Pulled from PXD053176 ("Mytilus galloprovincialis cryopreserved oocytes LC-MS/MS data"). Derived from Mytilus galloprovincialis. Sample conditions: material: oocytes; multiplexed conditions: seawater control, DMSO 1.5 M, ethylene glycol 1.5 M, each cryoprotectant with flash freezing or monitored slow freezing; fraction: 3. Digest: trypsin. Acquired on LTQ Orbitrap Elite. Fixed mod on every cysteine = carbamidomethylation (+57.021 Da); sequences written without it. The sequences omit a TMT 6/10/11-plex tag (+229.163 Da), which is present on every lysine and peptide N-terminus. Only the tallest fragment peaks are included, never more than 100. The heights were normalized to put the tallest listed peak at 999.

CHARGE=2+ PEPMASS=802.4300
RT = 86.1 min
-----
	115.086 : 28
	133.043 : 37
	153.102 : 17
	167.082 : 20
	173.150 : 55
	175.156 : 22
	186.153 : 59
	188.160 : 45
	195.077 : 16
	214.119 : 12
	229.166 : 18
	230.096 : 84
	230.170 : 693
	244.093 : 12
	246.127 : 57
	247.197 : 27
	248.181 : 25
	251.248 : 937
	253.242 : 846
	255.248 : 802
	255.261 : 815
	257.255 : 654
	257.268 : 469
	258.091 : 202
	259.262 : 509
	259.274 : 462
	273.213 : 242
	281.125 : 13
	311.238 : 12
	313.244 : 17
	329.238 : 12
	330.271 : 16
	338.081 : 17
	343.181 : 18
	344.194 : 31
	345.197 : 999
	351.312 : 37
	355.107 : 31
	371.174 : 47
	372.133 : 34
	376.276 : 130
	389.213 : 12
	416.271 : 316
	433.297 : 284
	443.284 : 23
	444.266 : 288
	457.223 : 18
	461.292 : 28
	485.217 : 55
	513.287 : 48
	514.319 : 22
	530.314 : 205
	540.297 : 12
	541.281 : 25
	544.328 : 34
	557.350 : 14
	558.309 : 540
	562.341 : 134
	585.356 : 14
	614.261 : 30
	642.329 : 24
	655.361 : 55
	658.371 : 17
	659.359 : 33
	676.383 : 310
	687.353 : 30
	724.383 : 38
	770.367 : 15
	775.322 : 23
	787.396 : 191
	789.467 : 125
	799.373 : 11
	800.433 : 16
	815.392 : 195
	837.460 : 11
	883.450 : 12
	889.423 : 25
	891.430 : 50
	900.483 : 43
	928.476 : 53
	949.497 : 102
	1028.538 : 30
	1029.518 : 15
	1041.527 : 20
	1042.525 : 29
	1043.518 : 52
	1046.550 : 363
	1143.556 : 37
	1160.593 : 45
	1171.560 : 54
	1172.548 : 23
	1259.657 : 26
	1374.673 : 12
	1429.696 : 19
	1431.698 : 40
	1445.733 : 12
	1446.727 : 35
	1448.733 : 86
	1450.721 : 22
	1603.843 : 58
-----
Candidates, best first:
#1 DVNPCINEGK	99%
Modified residues: only the fixed ones; Calculated mass: 1602.8441 Da; Error: +0.8 ppm; Matched intensity: 43%; Bonds covered: 9 of 9; Species: Mytilus galloprovincialis; Measured neutral mass: 1602.845 Da
Annotation: 133.043 = immonium C(cam) | 230.170 = intact tag | 345.197 = b1 | 371.174 = int. PCI | 372.133 = int. NPC | 376.276 = y1 | 416.271 = a2 | 433.297 = y2 | 444.266 = b2 | 485.217 = int. NPCI | 530.314 = a3 | 540.297 = b3-H2O | 541.281 = b3-NH3 | 544.328 = y3-H2O | 558.309 = b3 | 562.341 = y3 | 614.261 = int. PCINE | 655.361 = b4 | 658.371 = y4-H2O | 659.359 = y4-NH3 | 676.383 = y4 | 787.396 = a5 | 789.467 = y5 | 815.392 = b5 | 900.483 = a6 | 928.476 = b6 | 949.497 = y6 | 1028.538 = y7-H2O | 1029.518 = y7-NH3 | 1042.525 = b7 | 1046.550 = y7 | 1143.556 = y8-NH3 | 1160.593 = y8 | 1171.560 = b8 | 1259.657 = y9 | 1603.843 = prec